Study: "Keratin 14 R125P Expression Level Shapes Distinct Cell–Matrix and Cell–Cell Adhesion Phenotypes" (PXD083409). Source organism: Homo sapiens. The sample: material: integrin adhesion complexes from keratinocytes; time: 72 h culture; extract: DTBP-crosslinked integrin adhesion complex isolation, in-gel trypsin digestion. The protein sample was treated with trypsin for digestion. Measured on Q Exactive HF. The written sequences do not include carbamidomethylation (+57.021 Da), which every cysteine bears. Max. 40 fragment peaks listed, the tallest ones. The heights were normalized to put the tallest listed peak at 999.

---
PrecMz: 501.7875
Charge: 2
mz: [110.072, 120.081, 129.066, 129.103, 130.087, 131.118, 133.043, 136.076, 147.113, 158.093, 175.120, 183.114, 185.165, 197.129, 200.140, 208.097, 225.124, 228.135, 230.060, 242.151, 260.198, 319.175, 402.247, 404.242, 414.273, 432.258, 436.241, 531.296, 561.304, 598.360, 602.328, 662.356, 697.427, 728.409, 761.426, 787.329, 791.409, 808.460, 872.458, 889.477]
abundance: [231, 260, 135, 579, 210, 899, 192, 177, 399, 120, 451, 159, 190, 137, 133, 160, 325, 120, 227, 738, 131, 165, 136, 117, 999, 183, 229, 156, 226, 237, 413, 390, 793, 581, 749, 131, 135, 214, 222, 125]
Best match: LQVTM[Oxidation]PGIK
Probability: 99%
Other candidates: none
Elemental formula: C44H79N11O13S | Theoretical neutral mass: 1001.5580 Da | Mass error: +2.5 ppm | Intensity explained: 52% | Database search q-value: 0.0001 | Protein match: Neuroblast differentiation-associated protein AHNAK (AHNAK, Q09666)
Assigned peaks: 129.103 -> y_1-H2O | 130.087 -> y_1-NH3 | 147.113 -> y_1 | 225.124 -> b_2-NH3 | 242.151 -> b_2 | 260.198 -> y_2 | 414.273 -> y_4 | 436.241 -> y_8-H2O++ | 561.304 -> y_5 | 598.360 -> y_6-CH4SO | 662.356 -> y_6 | 697.427 -> y_7-CH4SO | 761.426 -> y_7 | 872.458 -> y_8-NH3 | 889.477 -> y_8